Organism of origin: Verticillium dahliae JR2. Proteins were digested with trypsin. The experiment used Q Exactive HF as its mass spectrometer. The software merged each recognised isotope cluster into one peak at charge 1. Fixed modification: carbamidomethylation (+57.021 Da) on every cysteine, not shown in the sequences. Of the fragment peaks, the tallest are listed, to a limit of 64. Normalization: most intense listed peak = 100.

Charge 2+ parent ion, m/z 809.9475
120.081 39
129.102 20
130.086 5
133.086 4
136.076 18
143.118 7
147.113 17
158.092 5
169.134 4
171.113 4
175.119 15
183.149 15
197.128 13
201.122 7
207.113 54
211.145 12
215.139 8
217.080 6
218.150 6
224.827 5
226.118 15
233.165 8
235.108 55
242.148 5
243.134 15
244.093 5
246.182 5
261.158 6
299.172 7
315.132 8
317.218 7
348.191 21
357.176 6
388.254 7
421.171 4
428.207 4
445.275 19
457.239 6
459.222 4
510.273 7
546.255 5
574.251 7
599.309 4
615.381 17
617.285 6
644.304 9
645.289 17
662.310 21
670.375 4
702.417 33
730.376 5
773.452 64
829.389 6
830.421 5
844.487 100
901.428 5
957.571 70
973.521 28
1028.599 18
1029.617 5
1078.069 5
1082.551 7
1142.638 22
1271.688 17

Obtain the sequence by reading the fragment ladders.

Precursor record: m/z 809.9475 | charge 2+ | neutral mass 1617.880 Da.

With water plus a proton (19.018) as the starting point, the y ladder from the C-terminus reads:
y1 147.113: +128.095 = K
y2 246.182: +99.069 = V
y3 317.218: +71.036 = A
y4 388.254: +71.036 = A
y5 445.275: +57.021 = G
y7 615.381: +170.106 = a gap that may be A + V, or G + L/I (this step gives no order)
y8 702.417: +87.036 = S
y9 773.452: +71.035 = A
y10 844.487: +71.035 = A
y11 957.571: +113.084 = L/I
y12 1028.599: +71.028 = A
y13 1142.638: +114.039 = N
y14 1271.688: +129.050 = E
Delta (MH+ - last y): 347.20 = a gap of unknown composition

b ions in order from the N-terminus, measured from a proton (1.007):
b2 235.108: +234.101 = a gap that may be A + Y, or F + S, or H + P (this step gives no order)
b3 348.191: +113.083 = L/I
b(n) 662.310: +314.119 = a gap that may be Q + W (this step gives no order)

Result: [234.101 Da]LENALAAS[170.106 Da]GAAVK, incomplete where a mass is shown. L = Leu or Ile.

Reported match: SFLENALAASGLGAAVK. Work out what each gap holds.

SF accounts for the 234.101 gap (calc. 234.100).
GL accounts for the 170.106 gap (calc. 170.106).
Its calculated mass is 1617.873 Da, and the precursor gives 1617.880.

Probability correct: 99%
Peaks accounted for:
147.113	y1
246.182	y2
317.218	y3
388.254	y4
445.275	y5
615.381	y7
702.417	y8
773.452	y9
844.487	y10
957.571	y11
1028.599	y12
1142.638	y13
1271.688	y14
235.108	b2
348.191	b3
662.310	b6
129.102	y1-H2O
130.086	y1-NH3
459.222	b4-H2O
574.251	b5-NH3
644.304	b6-H2O
645.289	b6-NH3
207.113	a2
143.118	GL-CO internal
171.113	GL internal
215.139	LE-CO internal
233.165	FL-CO internal
242.148	LGA internal
243.134	LE internal
244.093	EN internal
261.158	FL internal
299.172	NAL internal
315.132	ENA internal
357.176	LEN internal
120.081	F immonium